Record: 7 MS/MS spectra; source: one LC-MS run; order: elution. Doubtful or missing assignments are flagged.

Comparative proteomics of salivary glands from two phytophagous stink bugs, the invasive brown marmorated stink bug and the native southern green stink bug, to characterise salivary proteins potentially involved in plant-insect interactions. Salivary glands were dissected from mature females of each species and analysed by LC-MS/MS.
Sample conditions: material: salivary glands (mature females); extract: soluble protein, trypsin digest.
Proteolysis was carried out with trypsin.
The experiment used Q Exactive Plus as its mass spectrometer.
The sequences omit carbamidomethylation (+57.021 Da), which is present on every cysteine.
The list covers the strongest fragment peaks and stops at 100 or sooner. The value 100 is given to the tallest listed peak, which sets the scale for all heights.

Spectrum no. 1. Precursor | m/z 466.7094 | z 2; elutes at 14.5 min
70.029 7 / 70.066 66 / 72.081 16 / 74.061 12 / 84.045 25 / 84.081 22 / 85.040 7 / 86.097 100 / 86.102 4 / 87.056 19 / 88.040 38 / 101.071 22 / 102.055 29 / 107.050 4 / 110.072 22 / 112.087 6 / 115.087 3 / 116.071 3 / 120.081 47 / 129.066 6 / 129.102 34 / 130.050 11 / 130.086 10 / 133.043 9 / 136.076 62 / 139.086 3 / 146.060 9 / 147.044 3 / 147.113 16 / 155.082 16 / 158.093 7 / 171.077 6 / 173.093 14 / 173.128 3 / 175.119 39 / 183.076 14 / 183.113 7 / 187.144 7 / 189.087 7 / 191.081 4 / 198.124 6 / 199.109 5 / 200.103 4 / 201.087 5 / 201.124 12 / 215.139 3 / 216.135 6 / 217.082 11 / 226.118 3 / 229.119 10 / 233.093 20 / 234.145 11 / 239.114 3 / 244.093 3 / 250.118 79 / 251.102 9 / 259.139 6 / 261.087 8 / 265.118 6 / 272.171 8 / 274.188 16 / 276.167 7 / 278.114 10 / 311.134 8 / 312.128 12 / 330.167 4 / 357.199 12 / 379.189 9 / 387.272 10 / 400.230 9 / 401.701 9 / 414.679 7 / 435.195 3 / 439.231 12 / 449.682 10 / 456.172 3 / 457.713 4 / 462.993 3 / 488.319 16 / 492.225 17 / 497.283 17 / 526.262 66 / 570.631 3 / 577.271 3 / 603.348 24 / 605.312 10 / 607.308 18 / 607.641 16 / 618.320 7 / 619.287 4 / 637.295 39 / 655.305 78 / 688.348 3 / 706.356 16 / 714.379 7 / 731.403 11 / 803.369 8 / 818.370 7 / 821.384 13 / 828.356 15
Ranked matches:
1) NYESYTR, probability 95%
Precursor neutral mass: 931.404 Da
Order not shown by the fragments: none
Fragment assignments:
175.12  y1 +R
276.17  y2 +T
439.23  y3 +Y
526.26  y4 +S
655.31  y5 +E
818.37  y6 +Y
278.11  b2 +NY
158.09  y1-17
259.14  y2-17
637.30  y5-18
261.09  b2-17
87.06  a1
250.12  a2
74.06  immonium T
84.05  immonium E-18
102.06  immonium E
112.09  immonium R-17
136.08  immonium Y

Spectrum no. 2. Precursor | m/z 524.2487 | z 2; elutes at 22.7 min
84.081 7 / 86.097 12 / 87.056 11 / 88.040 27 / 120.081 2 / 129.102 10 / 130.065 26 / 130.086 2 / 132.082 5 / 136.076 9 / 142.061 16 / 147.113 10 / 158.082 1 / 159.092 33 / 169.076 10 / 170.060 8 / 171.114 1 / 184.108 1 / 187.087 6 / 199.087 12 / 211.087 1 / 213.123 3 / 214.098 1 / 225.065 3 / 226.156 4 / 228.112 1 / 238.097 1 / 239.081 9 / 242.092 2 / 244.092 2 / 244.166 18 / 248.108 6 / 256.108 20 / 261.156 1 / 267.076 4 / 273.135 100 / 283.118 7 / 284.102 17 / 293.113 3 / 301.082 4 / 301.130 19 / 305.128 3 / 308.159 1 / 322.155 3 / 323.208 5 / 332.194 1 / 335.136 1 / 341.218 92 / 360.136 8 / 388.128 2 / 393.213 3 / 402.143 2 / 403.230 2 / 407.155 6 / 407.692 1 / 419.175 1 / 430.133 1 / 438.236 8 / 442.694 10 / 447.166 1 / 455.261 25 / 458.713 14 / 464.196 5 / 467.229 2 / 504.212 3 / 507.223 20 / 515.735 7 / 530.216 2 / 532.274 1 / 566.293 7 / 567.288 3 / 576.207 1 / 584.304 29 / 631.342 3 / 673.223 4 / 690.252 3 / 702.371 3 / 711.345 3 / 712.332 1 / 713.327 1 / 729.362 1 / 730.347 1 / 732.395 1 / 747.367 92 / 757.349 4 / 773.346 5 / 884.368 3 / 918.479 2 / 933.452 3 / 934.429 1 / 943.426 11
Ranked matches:
1) WNYENPPK, probability 70%
Precursor neutral mass: 1046.483 Da
Fragment assignments:
147.11  y1 +K
244.17  y2 +P
341.22  y3 +P
455.26  y4 +N
584.30  y5 +E
747.37  y6 +Y
301.13  b2 +WN
464.20  b3 +Y
129.10  y1-18
130.09  y1-17
226.16  y2-18
323.21  y3-18
438.24  y4-17
566.29  y5-18
729.36  y6-18
730.35  y6-17
283.12  b2-18
284.10  b2-17
447.17  b3-17
576.21  b4-17
690.25  b5-17
273.14  a2
515.74  prec-17^2
244.09  EN internal
293.11  YE internal
407.16  NYE internal
504.21  YENP internal
84.08  immonium K-17
87.06  immonium N
136.08  immonium Y
159.09  immonium W

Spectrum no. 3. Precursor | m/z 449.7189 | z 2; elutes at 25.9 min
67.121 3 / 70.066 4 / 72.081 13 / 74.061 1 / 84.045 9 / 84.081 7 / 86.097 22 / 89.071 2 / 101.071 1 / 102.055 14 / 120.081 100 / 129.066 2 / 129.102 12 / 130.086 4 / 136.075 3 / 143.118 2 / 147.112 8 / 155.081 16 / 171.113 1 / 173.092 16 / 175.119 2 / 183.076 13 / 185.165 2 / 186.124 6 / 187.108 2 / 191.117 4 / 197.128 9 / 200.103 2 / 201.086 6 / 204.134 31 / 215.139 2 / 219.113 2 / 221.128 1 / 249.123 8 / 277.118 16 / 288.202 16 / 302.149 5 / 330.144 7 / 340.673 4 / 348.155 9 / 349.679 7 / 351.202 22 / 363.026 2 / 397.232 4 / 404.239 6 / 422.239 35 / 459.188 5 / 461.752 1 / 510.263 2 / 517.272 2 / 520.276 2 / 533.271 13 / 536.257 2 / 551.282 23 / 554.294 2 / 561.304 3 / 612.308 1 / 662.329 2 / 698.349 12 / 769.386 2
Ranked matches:
1) EAFEAFGK, probability 99%
Precursor neutral mass: 897.423 Da
Order not shown by the fragments: none
Fragment assignments:
147.11  y1 +K
204.13  y2 +G
351.20  y3 +F
422.24  y4 +A
551.28  y5 +E
698.35  y6 +F
349.68  y6^2
769.39  y7 +A
201.09  b2 +EA
348.16  b3 +F
129.10  y1-18
130.09  y1-17
186.12  y2-18
187.11  y2-17
533.27  y5-18
340.67  y6-18^2
183.08  b2-18
330.14  b3-18
459.19  b4-18
102.06  a1
173.09  a2
191.12  AF-28 internal
219.11  AF internal
249.12  FE-28 internal
277.12  FE internal
84.05  immonium E-18
84.08  immonium K-17
120.08  immonium F

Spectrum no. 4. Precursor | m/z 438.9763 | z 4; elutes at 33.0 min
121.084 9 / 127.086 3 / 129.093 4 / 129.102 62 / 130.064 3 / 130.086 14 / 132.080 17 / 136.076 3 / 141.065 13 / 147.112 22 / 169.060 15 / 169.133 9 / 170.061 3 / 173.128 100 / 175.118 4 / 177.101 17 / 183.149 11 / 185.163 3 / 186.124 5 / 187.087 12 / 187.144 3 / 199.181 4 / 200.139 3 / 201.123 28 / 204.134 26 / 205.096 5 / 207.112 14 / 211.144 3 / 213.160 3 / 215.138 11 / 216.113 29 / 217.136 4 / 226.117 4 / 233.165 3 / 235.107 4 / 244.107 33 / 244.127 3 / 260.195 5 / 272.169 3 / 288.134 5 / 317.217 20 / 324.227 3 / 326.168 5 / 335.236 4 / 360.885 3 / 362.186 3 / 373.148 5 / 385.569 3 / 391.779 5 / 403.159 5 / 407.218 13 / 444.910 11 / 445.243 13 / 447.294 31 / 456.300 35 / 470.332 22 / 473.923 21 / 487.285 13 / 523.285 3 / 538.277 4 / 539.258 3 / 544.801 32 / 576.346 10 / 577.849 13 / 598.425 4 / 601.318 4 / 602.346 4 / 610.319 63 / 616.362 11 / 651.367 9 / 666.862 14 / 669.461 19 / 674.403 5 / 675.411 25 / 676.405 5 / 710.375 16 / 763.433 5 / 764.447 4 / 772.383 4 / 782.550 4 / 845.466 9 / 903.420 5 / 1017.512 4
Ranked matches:
1) EGFSLMDKDKDGILGK, probability 99%
Precursor neutral mass: 1751.876 Da
Order not shown by the fragments: E1-F3, D9-K10, D11-I13
Fragment assignments:
147.11  y1 +K
204.13  y2 +G
317.22  y3 +L
602.35  y6 +DGI
845.47  y8 +DK
487.29  y9^2 +K
544.80  y10^2 +D
610.32  y11^2 +M
407.22  y11^3
666.86  y12^2 +L
444.91  y12^3
710.38  y13^2 +S
473.92  y13^3
129.10  y1-18
130.09  y1-17
186.12  y2-18
601.32  y11-18^2
169.06  b2-18
403.16  b4-18
170.06  b2-18 isotope
445.24  y12^3 isotope

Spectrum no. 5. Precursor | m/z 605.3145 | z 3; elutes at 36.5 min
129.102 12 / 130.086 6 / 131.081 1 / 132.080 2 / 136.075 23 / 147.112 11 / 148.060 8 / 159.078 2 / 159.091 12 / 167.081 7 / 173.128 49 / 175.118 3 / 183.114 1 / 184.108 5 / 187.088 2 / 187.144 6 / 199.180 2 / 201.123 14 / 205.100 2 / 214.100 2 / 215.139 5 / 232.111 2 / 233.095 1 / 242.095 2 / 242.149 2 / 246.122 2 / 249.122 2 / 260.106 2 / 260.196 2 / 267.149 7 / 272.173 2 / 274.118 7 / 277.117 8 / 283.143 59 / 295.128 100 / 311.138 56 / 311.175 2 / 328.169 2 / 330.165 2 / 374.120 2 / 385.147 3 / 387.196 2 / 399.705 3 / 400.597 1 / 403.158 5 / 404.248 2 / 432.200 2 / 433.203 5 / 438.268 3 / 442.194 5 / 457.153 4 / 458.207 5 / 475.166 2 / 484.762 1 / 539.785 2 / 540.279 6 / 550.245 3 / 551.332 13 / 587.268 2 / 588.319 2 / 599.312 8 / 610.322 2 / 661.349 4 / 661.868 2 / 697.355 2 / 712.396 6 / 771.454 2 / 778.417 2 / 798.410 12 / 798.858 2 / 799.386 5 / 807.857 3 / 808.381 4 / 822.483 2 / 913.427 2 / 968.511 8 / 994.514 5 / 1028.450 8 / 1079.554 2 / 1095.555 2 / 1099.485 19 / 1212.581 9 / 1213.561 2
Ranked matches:
1) QMMTILQGIHQDTGIK, probability 98%
Precursor neutral mass: 1812.922 Da
Order not shown by the fragments: Q1-M2, I5-Q7, G8-I9, D12-G14
Fragment assignments:
147.11  y1 +K
260.20  y2 +I
267.15  y5^2 +DTG
661.35  y6 +Q
798.41  y7 +H
399.71  y7^2
968.51  y9 +GI
484.76  y9^2
661.87  y12^2 +ILQ
712.40  y13^2 +T
260.11  b2 +QM
129.10  y1-18
130.09  y1-17
201.12  y4-17^2
1079.55  y10-17
539.79  y10-18^2
540.28  y10-17^2
242.10  b2-18
374.12  b3-17
475.17  b4-17
587.27  b5-18
232.11  a2
599.31  prec-18^3
Likely interfering peptide: SLESWIADDTSGDYKK (3+), giving b3 330.17, y3 438.27, y8 913.43, y9 1028.45, y10 1099.49

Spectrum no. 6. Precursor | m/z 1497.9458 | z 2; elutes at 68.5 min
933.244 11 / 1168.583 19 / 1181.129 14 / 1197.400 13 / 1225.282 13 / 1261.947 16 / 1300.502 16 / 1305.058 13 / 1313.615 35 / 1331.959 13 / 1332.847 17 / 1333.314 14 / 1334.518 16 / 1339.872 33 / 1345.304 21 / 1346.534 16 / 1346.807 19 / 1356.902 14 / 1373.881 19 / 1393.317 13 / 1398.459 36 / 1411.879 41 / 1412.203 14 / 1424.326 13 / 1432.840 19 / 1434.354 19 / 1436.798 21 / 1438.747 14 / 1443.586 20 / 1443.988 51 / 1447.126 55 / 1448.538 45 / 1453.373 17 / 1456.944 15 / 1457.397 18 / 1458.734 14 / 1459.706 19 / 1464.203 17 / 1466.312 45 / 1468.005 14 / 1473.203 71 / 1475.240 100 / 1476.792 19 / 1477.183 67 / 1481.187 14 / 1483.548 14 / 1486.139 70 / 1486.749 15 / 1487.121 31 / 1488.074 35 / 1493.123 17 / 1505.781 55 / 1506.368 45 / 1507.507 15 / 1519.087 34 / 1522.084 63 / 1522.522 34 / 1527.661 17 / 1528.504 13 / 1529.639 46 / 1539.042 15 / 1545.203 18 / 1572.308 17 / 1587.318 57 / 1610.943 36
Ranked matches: no peptide assigned
Precursor neutral mass: 2993.877 Da

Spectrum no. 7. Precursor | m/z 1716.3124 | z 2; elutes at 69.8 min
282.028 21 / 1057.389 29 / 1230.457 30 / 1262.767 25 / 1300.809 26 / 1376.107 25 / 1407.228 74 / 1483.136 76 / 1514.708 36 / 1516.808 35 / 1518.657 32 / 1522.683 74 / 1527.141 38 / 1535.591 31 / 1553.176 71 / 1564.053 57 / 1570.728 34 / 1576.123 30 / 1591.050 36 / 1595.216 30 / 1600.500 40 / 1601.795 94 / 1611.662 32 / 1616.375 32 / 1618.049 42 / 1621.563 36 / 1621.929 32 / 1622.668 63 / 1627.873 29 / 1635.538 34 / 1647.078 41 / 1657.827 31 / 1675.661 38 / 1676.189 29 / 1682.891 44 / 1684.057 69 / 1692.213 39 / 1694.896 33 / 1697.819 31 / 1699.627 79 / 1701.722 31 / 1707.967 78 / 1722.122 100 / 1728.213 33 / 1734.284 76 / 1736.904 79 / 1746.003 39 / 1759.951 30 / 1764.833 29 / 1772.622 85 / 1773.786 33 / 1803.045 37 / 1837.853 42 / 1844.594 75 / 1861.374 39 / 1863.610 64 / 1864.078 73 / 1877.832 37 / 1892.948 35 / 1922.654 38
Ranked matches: no confident match
Precursor neutral mass: 3430.610 Da